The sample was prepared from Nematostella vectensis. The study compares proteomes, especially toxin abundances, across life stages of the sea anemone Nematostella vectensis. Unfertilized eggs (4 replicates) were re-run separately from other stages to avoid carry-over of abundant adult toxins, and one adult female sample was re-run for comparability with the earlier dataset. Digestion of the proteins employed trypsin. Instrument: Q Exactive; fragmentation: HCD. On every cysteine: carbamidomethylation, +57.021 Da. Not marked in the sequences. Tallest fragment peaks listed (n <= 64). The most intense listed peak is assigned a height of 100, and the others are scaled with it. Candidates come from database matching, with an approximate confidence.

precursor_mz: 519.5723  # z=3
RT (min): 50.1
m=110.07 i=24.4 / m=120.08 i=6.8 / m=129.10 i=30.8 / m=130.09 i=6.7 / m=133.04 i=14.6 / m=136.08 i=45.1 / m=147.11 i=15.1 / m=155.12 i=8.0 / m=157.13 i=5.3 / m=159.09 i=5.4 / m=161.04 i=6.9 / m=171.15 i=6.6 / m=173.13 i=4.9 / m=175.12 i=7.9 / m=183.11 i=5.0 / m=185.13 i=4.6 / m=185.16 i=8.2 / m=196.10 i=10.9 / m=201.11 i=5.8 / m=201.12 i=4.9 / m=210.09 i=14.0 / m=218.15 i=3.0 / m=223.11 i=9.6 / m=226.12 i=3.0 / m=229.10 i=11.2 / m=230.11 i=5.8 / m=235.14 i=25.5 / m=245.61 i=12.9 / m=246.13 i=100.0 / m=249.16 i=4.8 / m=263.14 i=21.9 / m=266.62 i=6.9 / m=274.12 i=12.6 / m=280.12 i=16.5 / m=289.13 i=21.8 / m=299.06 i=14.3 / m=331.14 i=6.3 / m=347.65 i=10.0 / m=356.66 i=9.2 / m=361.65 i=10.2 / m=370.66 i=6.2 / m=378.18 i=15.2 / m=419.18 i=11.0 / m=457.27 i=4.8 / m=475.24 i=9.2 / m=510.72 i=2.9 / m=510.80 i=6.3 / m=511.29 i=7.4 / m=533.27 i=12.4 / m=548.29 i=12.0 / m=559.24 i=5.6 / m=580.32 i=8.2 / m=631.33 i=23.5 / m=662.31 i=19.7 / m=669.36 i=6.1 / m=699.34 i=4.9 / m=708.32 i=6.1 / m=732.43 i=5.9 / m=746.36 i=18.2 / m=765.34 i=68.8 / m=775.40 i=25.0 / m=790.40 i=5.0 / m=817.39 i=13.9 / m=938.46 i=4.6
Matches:
* HGSHASYADGVNWR (0.99)
Mods: none; Elemental formula: C67H93N23O21; Monoisotopic mass: 1555.6916 Da; Mass error: +2.2 ppm; Matched intensity: 29%; Bonds covered: 8 of 13; Neutral mass: 1555.695 Da; Termini: one end was not made by the enzyme; Stretches of unproven order: H1-H4, G10-V11, N12-W13
Interpreted peaks: imm. H (110.07); imm. Y (136.08); imm. W (159.09); y1 (175.12); b4^2 (210.09); b5^2 (245.61); b6-H2O^2 (280.12); b6^2 (289.13); b7-H2O^2 (361.65); b7^2 (370.66); b4 (419.18); y3 (475.24); b6-H2O (559.24); y5 (631.33); y6 (746.36); y7 (817.39)